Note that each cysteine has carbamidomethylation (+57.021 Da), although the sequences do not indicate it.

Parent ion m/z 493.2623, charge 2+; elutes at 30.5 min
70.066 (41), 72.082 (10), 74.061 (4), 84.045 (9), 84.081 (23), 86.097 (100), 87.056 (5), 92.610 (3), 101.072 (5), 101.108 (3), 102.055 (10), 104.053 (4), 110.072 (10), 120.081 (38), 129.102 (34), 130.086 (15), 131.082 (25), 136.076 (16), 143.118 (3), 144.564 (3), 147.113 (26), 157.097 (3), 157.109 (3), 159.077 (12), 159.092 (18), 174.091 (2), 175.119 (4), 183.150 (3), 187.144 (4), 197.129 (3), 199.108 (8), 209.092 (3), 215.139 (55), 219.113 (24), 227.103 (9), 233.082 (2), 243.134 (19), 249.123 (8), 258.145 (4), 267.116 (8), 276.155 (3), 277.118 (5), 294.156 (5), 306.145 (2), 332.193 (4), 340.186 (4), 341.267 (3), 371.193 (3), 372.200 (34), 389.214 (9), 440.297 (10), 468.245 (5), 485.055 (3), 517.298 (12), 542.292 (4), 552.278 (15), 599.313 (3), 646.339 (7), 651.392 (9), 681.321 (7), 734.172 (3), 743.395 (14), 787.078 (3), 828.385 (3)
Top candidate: LEPELQEK (98%)
PTMs: none | Intensity explained: 60% | Bond coverage: 5 of 7 | Order taken from the database: L1-E2, L5-Q6
Fragment ions: 70.066 imm. P; 84.045 imm. E-H2O; 84.081 imm. K-NH3; 86.097 imm. L/I; 101.072 imm. Q; 101.108 imm. K; 102.055 imm. E; 129.102 y1-H2O; 130.086 y1-NH3; 147.113 y1; 199.108 int(EP-CO); 209.092 int(EP-H2O); 215.139 a2; 227.103 int(EP); 243.134 b2; 258.145 y2-H2O; 276.155 y2; 340.186 b3; 371.193 int(ELQ); 372.200 y6^2+; 468.245 int(PELQ); 517.298 y4; 646.339 y5; 743.395 y6
Probably mixed in: SAFEYGGQK [z=2] - 159.077 b2; 306.145 b3; 332.193 y3; 389.214 y4; 552.278 y5; 681.321 y6; 828.385 y7

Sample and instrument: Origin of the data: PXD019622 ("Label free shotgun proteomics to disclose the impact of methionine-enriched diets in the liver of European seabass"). This one is from Dicentrarchus labrax. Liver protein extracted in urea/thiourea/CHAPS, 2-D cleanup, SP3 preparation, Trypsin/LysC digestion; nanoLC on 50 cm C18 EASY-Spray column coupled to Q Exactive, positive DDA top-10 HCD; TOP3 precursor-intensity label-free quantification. Sample details: material: liver; time: 85 days of feeding. Digestion: trypsin. Spectra were acquired on Q Exactive.